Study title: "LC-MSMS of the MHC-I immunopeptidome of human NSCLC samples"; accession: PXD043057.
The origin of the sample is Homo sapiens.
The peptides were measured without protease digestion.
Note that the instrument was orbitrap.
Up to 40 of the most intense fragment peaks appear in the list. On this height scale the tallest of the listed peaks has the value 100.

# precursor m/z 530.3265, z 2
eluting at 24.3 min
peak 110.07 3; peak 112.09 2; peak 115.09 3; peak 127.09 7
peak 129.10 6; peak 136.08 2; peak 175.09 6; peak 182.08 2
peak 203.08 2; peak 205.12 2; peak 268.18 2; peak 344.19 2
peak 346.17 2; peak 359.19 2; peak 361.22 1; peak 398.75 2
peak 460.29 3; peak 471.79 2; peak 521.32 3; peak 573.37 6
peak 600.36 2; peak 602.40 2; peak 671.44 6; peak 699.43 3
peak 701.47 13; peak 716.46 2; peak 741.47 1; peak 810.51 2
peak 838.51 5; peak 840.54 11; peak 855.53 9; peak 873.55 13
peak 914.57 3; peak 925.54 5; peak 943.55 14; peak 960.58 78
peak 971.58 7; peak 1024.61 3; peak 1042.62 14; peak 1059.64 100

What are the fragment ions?
y2 +SV	205.12
y3 +R	361.22
y4 +V	460.29
y5 +L	573.37
y6 +K	701.47
b2 +AM	203.08
b3 +R	359.19
b5 +KL	600.36
b6 +V	699.43
b7 +R	855.53
b8++ +S	471.79
y3-NH3	344.19
y7-NH3	840.54
y8-NH3	971.58
b7-NH3	838.51
b8-NH3	925.54
a2	175.09
a6	671.44
precursor-H2O++	521.32
precursor	1059.64
imm. R-NH3	112.09

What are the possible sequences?
- AMRKLVRSV	high, 99%

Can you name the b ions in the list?
b2, b3, b5, b6, b7 and b8.